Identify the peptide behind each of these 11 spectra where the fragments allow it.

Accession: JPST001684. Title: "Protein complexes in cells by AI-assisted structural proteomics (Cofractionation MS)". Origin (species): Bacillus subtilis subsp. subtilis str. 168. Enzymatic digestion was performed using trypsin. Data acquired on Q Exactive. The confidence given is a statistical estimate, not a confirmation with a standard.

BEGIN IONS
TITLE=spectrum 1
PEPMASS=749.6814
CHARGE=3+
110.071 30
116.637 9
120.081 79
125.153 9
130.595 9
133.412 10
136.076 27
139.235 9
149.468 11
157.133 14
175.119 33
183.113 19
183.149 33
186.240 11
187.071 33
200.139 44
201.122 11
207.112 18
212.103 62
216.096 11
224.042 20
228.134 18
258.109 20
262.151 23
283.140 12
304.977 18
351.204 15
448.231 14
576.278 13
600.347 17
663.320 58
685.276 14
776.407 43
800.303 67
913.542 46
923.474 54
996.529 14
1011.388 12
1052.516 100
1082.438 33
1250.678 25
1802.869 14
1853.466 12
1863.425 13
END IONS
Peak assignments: 175.12 (y1); 262.15 (y2); 448.23 (y3); 663.32 (y5); 776.41 (y6); 923.47 (y7); 1052.52 (y8); 685.28 (b6); 800.30 (b7); 1082.44 (b10); 183.11 (int. IS-H2O); 201.12 (int. IS); 212.10 (int. PN); 216.10 (int. SQ); 283.14 (int. PNA); 110.07 (Imm-H); 120.08 (Imm-F)
Sequences that fit:
1. HTDTTEDPNAIEFISQWSR, 0.99
PTMs: none
Calculated monoisotopic mass: 2246.0240 Da
Precursor error: -0.7 ppm
Bonds covered: 10 of 18
Species: Bacillus subtilis

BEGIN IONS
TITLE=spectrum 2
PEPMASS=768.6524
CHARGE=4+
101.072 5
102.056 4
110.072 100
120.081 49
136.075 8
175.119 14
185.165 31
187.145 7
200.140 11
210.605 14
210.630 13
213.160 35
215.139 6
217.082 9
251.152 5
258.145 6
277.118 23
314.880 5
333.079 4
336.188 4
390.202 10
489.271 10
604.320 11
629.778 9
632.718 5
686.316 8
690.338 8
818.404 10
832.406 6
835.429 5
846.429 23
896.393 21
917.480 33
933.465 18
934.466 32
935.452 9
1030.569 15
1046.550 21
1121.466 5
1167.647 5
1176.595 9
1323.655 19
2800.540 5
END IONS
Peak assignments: 175.12 (y1); 604.32 (y5); 818.40 (y7); 917.48 (y8); 1030.57 (y9); 1167.65 (y10); 1121.47 (b10); 629.78 (b11(2+)); 686.32 (b12(2+)); 101.07 (Imm-Q); 102.06 (Imm-E); 110.07 (Imm-H); 136.08 (Imm-Y)
Sequences that fit:
1. AEQYRTEAGDHLLIAVHHLVVDGVSWR, 0.90
PTMs: none
Calculated monoisotopic mass: 3070.5737 Da
Precursor error: +2.2 ppm
Bonds covered: 9 of 26
Species: Bacillus subtilis

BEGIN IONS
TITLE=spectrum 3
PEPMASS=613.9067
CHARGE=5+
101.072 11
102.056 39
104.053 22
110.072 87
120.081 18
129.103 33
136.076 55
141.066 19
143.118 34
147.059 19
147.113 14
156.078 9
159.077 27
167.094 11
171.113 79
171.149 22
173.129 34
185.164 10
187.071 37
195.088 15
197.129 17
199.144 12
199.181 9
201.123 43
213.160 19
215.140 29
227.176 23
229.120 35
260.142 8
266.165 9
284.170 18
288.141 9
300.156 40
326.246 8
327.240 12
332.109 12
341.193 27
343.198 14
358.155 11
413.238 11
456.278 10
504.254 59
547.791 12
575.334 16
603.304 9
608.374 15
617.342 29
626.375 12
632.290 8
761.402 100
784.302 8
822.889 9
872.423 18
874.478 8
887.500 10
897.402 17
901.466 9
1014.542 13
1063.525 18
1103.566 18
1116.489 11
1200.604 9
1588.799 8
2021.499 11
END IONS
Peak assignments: 147.11 (y1); 284.17 (y2); 341.19 (y3); 504.25 (y4); 617.34 (y5); 1063.53 (y9); 822.89 (y14(2+)); 872.42 (y15(2+)); 171.11 (b2); 300.16 (b3); 413.24 (b4); 129.10 (y1-H2O); 603.30 (b11-H2O(2+)); 143.12 (a2); 332.11 (int. SDE); 102.06 (Imm-E); 104.05 (Imm-M); 110.07 (Imm-H); 136.08 (Imm-Y)
Sequences that fit:
1. LGELC[+71.0371]LEHGVTVVSDEIHSDLMLYGHK, 0.90
Species: Bacillus subtilis

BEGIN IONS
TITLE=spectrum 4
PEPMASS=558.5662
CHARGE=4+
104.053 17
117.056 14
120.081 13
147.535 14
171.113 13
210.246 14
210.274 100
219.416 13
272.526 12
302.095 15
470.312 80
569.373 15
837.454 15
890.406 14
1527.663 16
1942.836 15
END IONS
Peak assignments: 470.31 (y4); 569.37 (y5); 837.45 (b7); 120.08 (Imm-F)
Sequences that fit:
1. KFYDIGIAVAADEGLVVPVVR, 0.60
2. something unlisted, 0.40

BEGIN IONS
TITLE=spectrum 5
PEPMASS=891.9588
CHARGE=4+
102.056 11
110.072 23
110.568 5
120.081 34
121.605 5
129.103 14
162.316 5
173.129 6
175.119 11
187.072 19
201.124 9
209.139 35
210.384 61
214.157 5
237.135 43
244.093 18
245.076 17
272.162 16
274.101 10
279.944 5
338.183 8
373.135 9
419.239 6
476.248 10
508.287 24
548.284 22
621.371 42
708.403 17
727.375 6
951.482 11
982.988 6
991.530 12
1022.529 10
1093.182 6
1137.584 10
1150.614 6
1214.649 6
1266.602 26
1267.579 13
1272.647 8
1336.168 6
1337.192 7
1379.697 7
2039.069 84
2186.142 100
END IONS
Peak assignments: 175.12 (y1); 548.28 (y4); 991.53 (y16(2+)); 2039.07 (y17); 2186.14 (y18); 1214.65 (y20(2+)); 1336.17 (y23(2+)); 237.14 (b2); 338.18 (b3); 508.29 (b5); 621.37 (b6); 708.40 (b7); 951.48 (b10); 476.25 (b10(2+)); 1022.53 (b11); 1266.60 (b13); 1379.70 (b14); 419.24 (b4-H2O); 209.14 (a2); 173.13 (int. VT-CO); 187.07 (int. GE); 201.12 (int. VT); 244.09 (int. GEG); 245.08 (int. DE); 272.16 (int. TVA); 373.14 (int. EGAD); 102.06 (Imm-E); 110.07 (Imm-H); 120.08 (Imm-F)
Sequences that fit:
1. HVTVALSGEGADELFGGYNIYREPLSLKPFER, 0.90
PTMs: none
Calculated monoisotopic mass: 3563.8049 Da
Precursor error: +0.3 ppm
Bonds covered: 15 of 31
Species: Bacillus subtilis

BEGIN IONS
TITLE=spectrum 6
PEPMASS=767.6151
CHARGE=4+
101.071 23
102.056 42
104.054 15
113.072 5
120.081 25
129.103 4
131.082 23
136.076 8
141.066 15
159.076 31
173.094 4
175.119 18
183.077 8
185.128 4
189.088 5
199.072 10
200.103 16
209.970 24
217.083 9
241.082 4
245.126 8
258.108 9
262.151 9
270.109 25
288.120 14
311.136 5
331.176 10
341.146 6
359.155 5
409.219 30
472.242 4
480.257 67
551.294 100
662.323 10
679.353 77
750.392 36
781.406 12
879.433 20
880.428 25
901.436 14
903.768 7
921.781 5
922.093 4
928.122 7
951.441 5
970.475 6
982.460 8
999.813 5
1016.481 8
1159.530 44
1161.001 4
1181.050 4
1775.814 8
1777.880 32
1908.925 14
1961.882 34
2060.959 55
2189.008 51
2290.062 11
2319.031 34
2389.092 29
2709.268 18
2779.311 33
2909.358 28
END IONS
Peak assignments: 175.12 (y1); 262.15 (y2); 409.22 (y3); 480.26 (y4); 551.29 (y5); 679.35 (y6); 750.39 (y7); 879.43 (y8); 781.41 (y14(2+)); 1777.88 (y16); 1908.93 (y17); 2709.27 (y24); 903.77 (y24(3+)); 2909.36 (y26); 159.08 (b2); 288.12 (b3); 359.16 (b4); 901.44 (b9); 1159.53 (b11); 1775.81 (b16); 1961.88 (b18); 2060.96 (b19); 2189.01 (b20); 2389.09 (b22); 245.13 (y2-NH3); 662.32 (y6-NH3); 331.18 (y6-H2O(2+)); 141.07 (b2-H2O); 270.11 (b3-H2O); 341.15 (b4-H2O); 131.08 (a2); 189.09 (int. SE-CO); 199.07 (int. SE-H2O); 200.10 (int. AQ); 217.08 (int. SE); 258.11 (int. QE); 101.07 (Imm-Q); 102.06 (Imm-E); 104.05 (Imm-M); 120.08 (Imm-F)
Sequences that fit:
1. ASEAASRLDEEMSEIRGEVQEAQAAFSR, 0.99
PTMs: none
Calculated monoisotopic mass: 3066.4313 Da
Precursor error: +0.0 ppm
Bonds covered: 18 of 27
Species: Bacillus subtilis

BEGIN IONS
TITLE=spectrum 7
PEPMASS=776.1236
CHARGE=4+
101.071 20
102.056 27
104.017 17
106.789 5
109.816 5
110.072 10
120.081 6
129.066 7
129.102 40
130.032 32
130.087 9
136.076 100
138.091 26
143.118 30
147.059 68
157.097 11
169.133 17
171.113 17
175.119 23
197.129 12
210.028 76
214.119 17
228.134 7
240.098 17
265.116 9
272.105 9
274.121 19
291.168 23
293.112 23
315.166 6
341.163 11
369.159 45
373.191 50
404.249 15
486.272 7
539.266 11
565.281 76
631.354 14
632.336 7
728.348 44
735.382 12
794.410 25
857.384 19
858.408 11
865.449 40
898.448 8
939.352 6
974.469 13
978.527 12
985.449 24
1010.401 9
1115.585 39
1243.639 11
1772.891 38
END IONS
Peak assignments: 175.12 (y1); 631.35 (y5); 794.41 (y6); 865.45 (y7); 978.53 (y8); 1115.59 (y9); 1243.64 (y10); 1772.89 (y15); 171.11 (b2); 539.27 (b5); 735.38 (b7); 898.45 (b8); 143.12 (a2); 369.16 (int. PPC[+71.0371]); 565.28 (int. PPC[+71.0371]PV); 101.07 (Imm-Q); 102.06 (Imm-E); 110.07 (Imm-H); 136.08 (Imm-Y)
Sequences that fit:
1. VAPPC[+71.0371]PVYEQC[+71.0371]GGC[+71.0371]QLQHLAYSQQLR, 0.90
Species: Bacillus subtilis

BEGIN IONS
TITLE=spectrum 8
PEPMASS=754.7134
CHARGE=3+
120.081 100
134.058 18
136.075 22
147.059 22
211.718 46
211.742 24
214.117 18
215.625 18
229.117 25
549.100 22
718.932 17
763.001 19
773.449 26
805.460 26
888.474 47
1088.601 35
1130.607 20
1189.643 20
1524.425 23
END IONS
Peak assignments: 773.45 (y7); 888.47 (y8); 1088.60 (y10); 1189.64 (y11)
Sequences that fit:
1. ESVENGVAC[+71.0371]LTSLDTAEAILR, 0.60
2. something unlisted, 0.40

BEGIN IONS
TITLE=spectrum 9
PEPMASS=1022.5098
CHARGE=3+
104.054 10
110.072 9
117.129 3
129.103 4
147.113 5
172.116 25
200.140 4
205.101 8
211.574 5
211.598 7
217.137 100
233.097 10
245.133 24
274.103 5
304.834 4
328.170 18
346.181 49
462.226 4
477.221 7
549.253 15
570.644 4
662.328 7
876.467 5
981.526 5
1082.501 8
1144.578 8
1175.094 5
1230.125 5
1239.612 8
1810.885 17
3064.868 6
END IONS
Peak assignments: 147.11 (y1); 462.23 (y4); 549.25 (y5); 662.33 (y6); 876.47 (y8); 1810.89 (y16); 245.13 (b2); 346.18 (b3); 477.22 (b4); 129.10 (y1-H2O); 1230.13 (y22-NH3(2+)); 328.17 (b3-H2O); 217.14 (a2); 205.10 (int. TM-CO); 233.10 (int. TM); 274.10 (int. SDA); 104.05 (Imm-M); 110.07 (Imm-H)
Sequences that fit:
1. MITMLENALTHPEHTIDELTLISDAEK, 0.90
PTMs: none
Calculated monoisotopic mass: 3064.5097 Da
Precursor error: -0.7 ppm
Bonds covered: 9 of 26
Species: Bacillus subtilis

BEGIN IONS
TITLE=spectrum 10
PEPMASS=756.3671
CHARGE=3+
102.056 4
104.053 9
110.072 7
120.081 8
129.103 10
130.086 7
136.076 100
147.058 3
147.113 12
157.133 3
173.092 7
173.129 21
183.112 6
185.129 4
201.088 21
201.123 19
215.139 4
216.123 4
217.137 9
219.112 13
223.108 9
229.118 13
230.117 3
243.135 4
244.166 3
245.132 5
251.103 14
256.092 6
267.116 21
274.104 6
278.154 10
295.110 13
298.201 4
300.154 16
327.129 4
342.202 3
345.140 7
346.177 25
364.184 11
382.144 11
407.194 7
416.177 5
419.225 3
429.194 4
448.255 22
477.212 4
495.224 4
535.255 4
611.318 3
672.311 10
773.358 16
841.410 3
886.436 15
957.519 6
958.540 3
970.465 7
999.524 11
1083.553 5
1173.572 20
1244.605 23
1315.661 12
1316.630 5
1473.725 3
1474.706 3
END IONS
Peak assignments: 147.11 (y1); 278.15 (y2); 407.19 (y3); 535.26 (y4); 672.31 (y5); 773.36 (y6); 886.44 (y7); 999.52 (y8); 1173.57 (y9); 1244.61 (y10); 1315.66 (y11); 1473.73 (y13); 201.12 (b2); 364.18 (b3); 495.22 (b4); 129.10 (y1-H2O); 130.09 (y1-NH3); 183.11 (b2-H2O); 346.18 (b3-H2O); 477.21 (b4-H2O); 173.13 (a2); 157.13 (int. LA-CO); 185.13 (int. LA); 215.14 (int. LT); 217.14 (int. ML-CO); 223.11 (int. SY-CO); 245.13 (int. ML); 251.10 (int. SY); 256.09 (int. ADS-H2O); 267.12 (int. YM-CO); 274.10 (int. ADS); 295.11 (int. YM); 300.15 (int. LAD); 345.14 (int. ADSA); 382.14 (int. SYM); 102.06 (Imm-E); 104.05 (Imm-M); 110.07 (Imm-H); 136.08 (Imm-Y)
Sequences that fit:
1. ISYMLADSAAAC[+71.0371]LLTHQEMK, 0.90
Species: Bacillus subtilis

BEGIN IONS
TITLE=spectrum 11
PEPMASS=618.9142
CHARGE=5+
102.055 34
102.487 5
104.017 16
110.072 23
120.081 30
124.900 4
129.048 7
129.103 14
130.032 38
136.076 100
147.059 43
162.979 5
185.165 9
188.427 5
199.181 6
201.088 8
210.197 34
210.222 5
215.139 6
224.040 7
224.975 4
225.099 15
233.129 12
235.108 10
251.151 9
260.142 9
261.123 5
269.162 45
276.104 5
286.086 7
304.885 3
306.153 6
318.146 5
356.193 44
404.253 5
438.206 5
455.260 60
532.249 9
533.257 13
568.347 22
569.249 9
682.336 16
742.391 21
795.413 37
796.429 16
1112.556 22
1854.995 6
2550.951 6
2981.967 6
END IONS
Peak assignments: 269.16 (y2); 356.19 (y3); 455.26 (y4); 568.35 (y5); 742.39 (y6); 438.21 (b4); 569.25 (b5); 682.34 (b6); 795.41 (b7); 1112.56 (b10); 251.15 (y2-H2O); 201.09 (int. AE); 225.10 (int. SH); 233.13 (int. PY-CO); 235.11 (int. YA); 261.12 (int. PY); 318.15 (int. PYG); 102.06 (Imm-E); 110.07 (Imm-H); 120.08 (Imm-F); 136.08 (Imm-Y)
Sequences that fit:
1. KGDHMLLPYGLGEFKLEGYAEC[+71.0371]IVSHL, 0.90
Species: Bacillus subtilis